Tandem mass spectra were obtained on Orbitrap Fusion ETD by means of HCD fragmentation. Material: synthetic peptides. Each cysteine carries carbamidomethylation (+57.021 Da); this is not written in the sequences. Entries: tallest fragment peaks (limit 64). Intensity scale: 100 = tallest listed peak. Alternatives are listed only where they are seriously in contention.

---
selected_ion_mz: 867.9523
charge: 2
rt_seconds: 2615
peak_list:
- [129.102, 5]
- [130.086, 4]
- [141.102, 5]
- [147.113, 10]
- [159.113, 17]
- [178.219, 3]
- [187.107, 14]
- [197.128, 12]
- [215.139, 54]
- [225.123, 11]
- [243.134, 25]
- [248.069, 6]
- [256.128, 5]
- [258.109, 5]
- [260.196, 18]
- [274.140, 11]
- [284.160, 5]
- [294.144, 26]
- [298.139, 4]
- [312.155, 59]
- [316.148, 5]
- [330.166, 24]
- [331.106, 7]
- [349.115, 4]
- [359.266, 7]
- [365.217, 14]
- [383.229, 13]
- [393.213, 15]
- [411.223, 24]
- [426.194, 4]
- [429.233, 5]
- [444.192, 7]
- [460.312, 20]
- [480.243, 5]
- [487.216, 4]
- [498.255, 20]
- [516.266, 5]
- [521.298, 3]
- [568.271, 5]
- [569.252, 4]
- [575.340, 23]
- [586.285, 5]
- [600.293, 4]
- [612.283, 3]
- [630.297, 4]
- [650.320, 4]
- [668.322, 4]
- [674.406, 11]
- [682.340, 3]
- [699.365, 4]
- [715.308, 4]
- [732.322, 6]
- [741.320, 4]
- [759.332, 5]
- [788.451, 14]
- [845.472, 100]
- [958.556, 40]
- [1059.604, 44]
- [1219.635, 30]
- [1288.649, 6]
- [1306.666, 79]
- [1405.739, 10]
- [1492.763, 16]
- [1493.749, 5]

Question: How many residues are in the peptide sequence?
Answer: Residues: 16.

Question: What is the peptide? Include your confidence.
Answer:
* EISVSCTIGNVDTVLK - almost certain

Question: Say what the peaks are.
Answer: y8 at 845.472, y12 at 1306.666, b3-H2O at 312.155, a2 at 215.139, y10 at 1059.604, y9 at 958.556, y11 at 1219.635, b2 at 243.134, b4-H2O at 411.223, b3 at 330.166, y5 at 575.340, y4 at 460.312, b5-H2O at 498.255, y2 at 260.196, internal-SV-CO at 159.113, y14 at 1492.763, internal-SV at 187.107, y7 at 788.451, b2-H2O at 225.123, internal-SVS at 274.140, y6 at 674.406, y13 at 1405.739, y1 at 147.113, y3 at 359.266, internal-SCT-H2O at 331.106, internal-SC at 248.069, y12-H2O at 1288.649, y1-H2O at 129.102, b7-H2O at 759.332, y14 13C at 1493.749, b4 at 429.233, internal-SVS-H2O at 256.128, b5 at 516.266, internal-VDT at 316.148, internal-SCT at 349.115, y1-NH3 at 130.086, internal-VDT-H2O at 298.139, y10-H2O 2+ at 521.298

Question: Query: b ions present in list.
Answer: b2, b3, b4 and b5.

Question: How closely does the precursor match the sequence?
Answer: Computed m/z 867.9508, giving +1.8 ppm error.

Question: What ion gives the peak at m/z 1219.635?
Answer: m/z 1219.635 corresponds to y11, i.e. the last 11 residues (CTIGNVDTVLK), charge 1+.